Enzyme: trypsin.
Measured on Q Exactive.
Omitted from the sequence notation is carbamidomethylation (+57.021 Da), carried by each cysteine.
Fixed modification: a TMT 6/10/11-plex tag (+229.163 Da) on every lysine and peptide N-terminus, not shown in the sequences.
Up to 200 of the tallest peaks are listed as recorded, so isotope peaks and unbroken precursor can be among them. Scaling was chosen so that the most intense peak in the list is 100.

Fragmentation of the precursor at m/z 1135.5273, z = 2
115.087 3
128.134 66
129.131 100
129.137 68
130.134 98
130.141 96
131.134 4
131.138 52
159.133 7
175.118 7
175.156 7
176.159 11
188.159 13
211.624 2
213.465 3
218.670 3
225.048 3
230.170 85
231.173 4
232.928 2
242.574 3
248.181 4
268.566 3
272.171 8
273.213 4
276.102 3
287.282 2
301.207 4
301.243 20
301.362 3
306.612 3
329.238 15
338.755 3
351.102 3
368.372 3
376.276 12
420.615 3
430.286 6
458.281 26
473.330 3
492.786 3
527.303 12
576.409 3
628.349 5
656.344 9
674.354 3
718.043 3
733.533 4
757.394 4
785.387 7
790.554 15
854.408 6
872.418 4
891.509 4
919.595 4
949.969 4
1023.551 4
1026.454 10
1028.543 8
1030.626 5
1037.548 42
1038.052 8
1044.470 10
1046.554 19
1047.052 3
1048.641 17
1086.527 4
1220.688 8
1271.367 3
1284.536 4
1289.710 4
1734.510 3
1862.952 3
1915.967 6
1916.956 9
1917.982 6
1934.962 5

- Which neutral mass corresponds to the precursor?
  Take the m/z, subtract 1.00728, multiply what remains by 2, and you get 2269.040 Da.

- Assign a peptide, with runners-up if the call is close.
  VES[Phospho]EES[Phospho]GDEEGKK 0.99

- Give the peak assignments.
  reporter: 128.13
reporter: 129.13
reporter: 129.14
reporter: 130.13
reporter: 130.14
reporter: 131.13
reporter: 131.14
tag ion: 230.17
tag ion iso1: 231.17
a1: 301.24
b1: 329.24
y1: 376.28
a2: 430.29
b2: 458.28
b3-H3PO4: 527.30
b4-H3PO4: 656.34
y2: 733.53
b5-H3PO4: 785.39
y3: 790.55
y4: 919.60
y5-H2O: 1030.63
y5: 1048.64
p-H3PO4++: 1086.53
y7: 1220.69
y8-H3PO4: 1289.71

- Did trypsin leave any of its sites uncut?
  Missed cleavage count: 1; located after K12.

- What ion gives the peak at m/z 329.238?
  At m/z 329.238 the ion is b1, which denotes the first residue (V), charge 1+.